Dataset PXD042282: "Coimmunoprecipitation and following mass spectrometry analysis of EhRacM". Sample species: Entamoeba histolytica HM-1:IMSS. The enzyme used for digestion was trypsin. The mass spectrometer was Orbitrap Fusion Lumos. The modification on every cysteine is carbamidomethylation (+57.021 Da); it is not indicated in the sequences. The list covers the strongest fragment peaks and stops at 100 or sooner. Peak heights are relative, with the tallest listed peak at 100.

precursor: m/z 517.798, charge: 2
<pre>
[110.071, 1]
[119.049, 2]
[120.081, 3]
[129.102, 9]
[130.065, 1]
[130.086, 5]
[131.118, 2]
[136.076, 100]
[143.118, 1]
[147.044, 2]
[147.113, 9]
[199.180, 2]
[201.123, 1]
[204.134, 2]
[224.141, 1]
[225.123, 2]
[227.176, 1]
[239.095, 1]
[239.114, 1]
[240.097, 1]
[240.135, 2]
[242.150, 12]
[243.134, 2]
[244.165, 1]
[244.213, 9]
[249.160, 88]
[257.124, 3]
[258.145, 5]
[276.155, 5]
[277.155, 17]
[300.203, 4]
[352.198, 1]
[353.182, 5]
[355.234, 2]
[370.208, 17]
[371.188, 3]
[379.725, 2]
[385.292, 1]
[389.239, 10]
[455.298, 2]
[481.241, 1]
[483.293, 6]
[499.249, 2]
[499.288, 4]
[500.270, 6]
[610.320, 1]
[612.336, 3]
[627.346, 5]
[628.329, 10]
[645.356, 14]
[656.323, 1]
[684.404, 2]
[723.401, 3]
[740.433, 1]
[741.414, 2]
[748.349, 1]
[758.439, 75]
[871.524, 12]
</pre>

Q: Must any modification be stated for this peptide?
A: No, nothing to report.

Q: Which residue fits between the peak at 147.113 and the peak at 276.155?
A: Peak-to-peak difference 129.042; matches glutamate (E), residue mass 129.043.

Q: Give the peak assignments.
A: 147.113 (y_1+), 276.155 (y_2+), 389.239 (y_3+), 645.356 (y_5+), 758.439 (y_6+), 379.725 (y_6++), 871.524 (y_7+), 277.155 (b_2+), 129.102 (y_1-H2O+), 130.086 (y_1-NH3+), 258.145 (y_2-H2O+), 499.288 (y_4-H2O+), 500.270 (y_4-NH3+), 627.346 (y_5-H2O+), 628.329 (y_5-NH3+), 740.433 (y_6-H2O+), 741.414 (y_6-NH3+), 249.160 (a_2+), 199.180 (int(IL-CO)), 225.123 (int(LE-H2O)), 227.176 (int(IL)), 242.150 (int(LQ)), 243.134 (int(LE)), 257.124 (int(QQ)), 355.234 (int(ILQ)), 370.208 (int(LQQ)), 483.293 (int(ILQQ)), 499.249 (int(QQLE)), 136.076 (imm Y)

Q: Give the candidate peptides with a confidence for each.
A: YILQQLEK - 0.99

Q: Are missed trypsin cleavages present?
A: None.

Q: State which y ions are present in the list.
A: y1, y2, y3, y5, y6 and y7.

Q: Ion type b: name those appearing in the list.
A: b2.

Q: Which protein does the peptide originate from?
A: Small ribosomal subunit protein eS19 (RPS19, O15631), residues 103 to 110; number of other genes with the same peptide: 1.